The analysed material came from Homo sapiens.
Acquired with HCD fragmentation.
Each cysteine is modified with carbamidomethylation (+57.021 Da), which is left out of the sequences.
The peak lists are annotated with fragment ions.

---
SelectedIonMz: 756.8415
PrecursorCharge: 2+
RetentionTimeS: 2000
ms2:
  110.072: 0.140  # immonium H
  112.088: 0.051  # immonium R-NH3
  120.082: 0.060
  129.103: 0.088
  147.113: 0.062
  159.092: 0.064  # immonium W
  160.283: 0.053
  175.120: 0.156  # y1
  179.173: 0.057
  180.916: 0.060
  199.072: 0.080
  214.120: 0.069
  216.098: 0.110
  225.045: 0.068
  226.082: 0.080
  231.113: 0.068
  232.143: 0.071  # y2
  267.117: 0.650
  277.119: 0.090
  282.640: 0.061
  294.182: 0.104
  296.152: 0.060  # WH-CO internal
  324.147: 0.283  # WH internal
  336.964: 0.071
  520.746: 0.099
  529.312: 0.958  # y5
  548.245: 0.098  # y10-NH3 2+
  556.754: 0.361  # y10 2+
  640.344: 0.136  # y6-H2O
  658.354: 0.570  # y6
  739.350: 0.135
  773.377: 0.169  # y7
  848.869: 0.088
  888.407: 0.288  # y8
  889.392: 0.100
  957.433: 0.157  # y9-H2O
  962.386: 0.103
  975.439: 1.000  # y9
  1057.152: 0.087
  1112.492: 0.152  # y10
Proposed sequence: VDWHSDDEPSLGR 99%
Modifications: none | Monoisotopic mass: 1511.6641 Da | Protein match: Alpha-ketoglutarate-dependent dioxygenase alkB homolog 3 (ALKBH3, Q96Q83) | Protein's organism: Homo sapiens | Order taken from the database: V1-W3, P9-L11